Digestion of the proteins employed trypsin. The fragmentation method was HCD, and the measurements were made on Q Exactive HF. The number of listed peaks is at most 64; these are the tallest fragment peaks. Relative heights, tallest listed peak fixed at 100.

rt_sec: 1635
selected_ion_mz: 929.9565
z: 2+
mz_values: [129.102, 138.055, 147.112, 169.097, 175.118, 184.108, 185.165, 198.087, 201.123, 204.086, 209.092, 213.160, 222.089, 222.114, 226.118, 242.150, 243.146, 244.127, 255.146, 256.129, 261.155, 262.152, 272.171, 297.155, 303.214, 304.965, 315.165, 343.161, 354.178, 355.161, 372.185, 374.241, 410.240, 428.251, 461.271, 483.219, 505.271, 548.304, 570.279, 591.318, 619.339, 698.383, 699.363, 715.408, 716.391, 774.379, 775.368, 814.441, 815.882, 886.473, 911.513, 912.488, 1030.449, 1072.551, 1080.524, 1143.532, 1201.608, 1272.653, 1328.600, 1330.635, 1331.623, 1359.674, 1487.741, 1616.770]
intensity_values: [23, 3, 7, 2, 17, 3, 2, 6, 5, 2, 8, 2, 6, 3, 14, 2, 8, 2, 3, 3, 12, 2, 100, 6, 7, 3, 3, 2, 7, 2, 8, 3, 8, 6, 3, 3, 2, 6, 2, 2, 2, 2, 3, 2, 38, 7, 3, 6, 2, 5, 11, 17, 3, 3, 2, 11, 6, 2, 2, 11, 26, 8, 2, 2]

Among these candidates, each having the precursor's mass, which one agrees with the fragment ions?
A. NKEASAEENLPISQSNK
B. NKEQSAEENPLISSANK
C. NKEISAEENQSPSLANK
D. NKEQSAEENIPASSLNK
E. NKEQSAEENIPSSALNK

The answer is D, NKEQSAEENIPASSLNK. For the b and y ions, the match counts are 6 for A, 12 for B, 8 for C, 17 for D and 15 for E.

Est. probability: 99%
Peak assignments:
129.102 → y1-H2O
147.112 → y1
226.118 → b2-NH3
243.146 → b2
244.127 → y2-NH3
256.129 → internal PAS
261.155 → y2
297.155 → internal SLN-H2O
315.165 → internal SLN
343.161 → internal PASS
354.178 → b3-H2O
355.161 → b3-NH3
372.185 → b3
374.241 → y3
461.271 → y4
483.219 → b4-NH3
548.304 → y5
619.339 → y6
698.383 → y7-H2O
699.363 → y7-NH3
716.391 → y7
1030.449 → b9
1072.551 → y10
1143.532 → b10
1201.608 → y11
1272.653 → y12
1359.674 → y13
1487.741 → y14
1616.770 → y15